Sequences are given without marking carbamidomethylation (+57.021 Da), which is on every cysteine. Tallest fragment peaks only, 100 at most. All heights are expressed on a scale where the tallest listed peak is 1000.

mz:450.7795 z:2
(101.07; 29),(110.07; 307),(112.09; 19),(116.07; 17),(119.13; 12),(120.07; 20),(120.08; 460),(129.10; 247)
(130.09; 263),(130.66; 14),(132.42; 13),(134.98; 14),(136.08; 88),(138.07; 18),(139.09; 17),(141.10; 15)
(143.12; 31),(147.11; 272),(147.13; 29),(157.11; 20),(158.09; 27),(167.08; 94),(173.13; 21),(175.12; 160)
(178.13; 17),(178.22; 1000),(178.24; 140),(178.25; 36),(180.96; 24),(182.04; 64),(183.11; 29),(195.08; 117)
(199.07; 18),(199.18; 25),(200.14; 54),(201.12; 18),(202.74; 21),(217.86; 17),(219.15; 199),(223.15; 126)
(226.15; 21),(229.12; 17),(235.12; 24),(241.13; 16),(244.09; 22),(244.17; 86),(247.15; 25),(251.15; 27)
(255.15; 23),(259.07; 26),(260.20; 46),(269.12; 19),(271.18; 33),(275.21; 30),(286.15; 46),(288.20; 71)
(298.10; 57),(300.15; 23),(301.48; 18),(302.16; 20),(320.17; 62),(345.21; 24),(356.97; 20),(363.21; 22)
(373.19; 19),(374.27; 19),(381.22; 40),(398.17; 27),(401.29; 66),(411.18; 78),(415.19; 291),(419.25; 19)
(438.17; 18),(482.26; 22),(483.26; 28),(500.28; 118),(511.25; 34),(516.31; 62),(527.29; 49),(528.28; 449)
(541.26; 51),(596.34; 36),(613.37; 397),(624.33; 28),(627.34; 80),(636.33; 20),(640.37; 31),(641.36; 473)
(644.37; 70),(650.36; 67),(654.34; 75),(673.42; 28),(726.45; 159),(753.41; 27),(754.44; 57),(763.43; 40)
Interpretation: REEILIK, probable, 90%
Chemical formula: C40H73N11O12; Bond coverage: 5 of 6; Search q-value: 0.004
Fragment assignments:
112.09,R-17 immonium
129.10,y1-18
130.09,y1-17
147.11,y1
260.20,y2
269.12,b2-17
286.15,b2
398.17,b3-17
415.19,b3
500.28,a4
511.25,b4-17
528.28,b4
613.37,a5
624.33,b5-17
641.36,b5
726.45,a6
754.44,b6
Looks chimeric with: FVLCHPK, charge 2, m/z 450.74; its peaks: y2 244.17, b2 247.15, y3 381.22, y4 541.26, y5 654.34, y6 753.41

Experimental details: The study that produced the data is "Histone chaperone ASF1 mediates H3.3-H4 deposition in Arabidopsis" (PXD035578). The biological material was derived from Arabidopsis thaliana. Experimental condition: strain: Col-0; method: IP-MS, 140 min gradient, Orbitrap. The peptides come from proteins digested with trypsin. Acquired with HCD fragmentation.